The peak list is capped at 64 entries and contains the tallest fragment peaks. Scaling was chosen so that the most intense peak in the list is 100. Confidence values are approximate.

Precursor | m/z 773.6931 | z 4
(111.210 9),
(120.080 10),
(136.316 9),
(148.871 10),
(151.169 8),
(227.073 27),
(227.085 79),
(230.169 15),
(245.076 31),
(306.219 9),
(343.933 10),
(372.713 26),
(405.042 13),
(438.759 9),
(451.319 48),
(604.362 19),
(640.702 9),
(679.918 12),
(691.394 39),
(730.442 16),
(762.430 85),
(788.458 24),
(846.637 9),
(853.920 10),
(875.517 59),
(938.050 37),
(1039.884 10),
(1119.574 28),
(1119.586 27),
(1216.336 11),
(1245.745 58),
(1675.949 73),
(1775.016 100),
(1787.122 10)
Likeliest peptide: [TMTpro]-IADSALDEVVVTDTIPLREDAIK[TMTpro] [99%]
PTMs: a TMTpro tag on the N-terminus and a TMTpro tag on K23
Elemental formula: C124[13C]14H233N29[15N]4O45
Theoretical neutral mass: 3090.7309 Da
Precursor error: +4.0 ppm
Cleavages seen: 11 of 22
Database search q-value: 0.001
Order not fixed by the main ion series: I1-D3, D7-E8, T12-D13, P16-I22
Marked peaks:
(111.210 9) ?,
(120.080 10) ?,
(136.316 9) ?,
(148.871 10) ?,
(151.169 8) ?,
(227.073 27) ?,
(227.085 79) ?,
(230.169 15) ?,
(245.076 31) int. DE,
(306.219 9) ?,
(343.933 10) ?,
(372.713 26) ?,
(405.042 13) ?,
(438.759 9) ?,
(451.319 48) y1,
(604.362 19) b3,
(640.702 9) ?,
(679.918 12) y9²⁺,
(691.394 39) b4,
(730.442 16) y10²⁺,
(762.430 85) b5,
(788.458 24) ?,
(846.637 9) ?,
(853.920 10) ?,
(875.517 59) b6,
(938.050 37) ?,
(1039.884 10) ?,
(1119.574 28) ?,
(1119.586 27) b8,
(1216.336 11) ?,
(1245.745 58) y8,
(1675.949 73) y12,
(1775.016 100) y13,
(1787.122 10) ?

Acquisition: Proteins were cut into peptides with trypsin. Instrument for these spectra: Orbitrap Exploris 480. Note that fragments of known charge are reported as if singly charged.